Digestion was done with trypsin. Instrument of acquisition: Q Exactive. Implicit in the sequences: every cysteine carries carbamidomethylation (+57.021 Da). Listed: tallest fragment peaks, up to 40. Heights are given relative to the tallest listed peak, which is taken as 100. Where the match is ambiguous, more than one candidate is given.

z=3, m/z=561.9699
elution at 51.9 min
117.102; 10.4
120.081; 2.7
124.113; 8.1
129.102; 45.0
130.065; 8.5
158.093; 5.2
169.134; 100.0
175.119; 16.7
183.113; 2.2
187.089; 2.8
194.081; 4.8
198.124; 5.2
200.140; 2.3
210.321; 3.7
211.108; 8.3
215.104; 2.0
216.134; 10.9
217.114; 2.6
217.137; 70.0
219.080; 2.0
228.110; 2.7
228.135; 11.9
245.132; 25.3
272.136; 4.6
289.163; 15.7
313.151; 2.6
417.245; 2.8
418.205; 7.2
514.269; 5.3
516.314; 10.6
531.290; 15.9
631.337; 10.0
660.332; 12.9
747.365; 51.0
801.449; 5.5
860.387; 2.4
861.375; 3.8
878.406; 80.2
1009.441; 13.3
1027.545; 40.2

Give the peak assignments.
y(1)-NH3 158.093, y(1) 175.119, a(2) 200.140, b(2)-NH3 211.108, b(2) 228.135, y(3) 417.245, y(9)^2+ 514.269, y(4) 516.314, y(5) 631.337, y(7) 801.449, y(9) 1027.545

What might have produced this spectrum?
VQVDSKPEAVDVLER (confident)
Likely interfering peptide: LMMSELENR, 2+, precursor 561.77. Ions: b(2) 245.132, y(2) 289.163, y(3) 418.205, y(4) 531.290, y(5) 660.332, y(6) 747.365, y(7) 878.406, y(8) 1009.441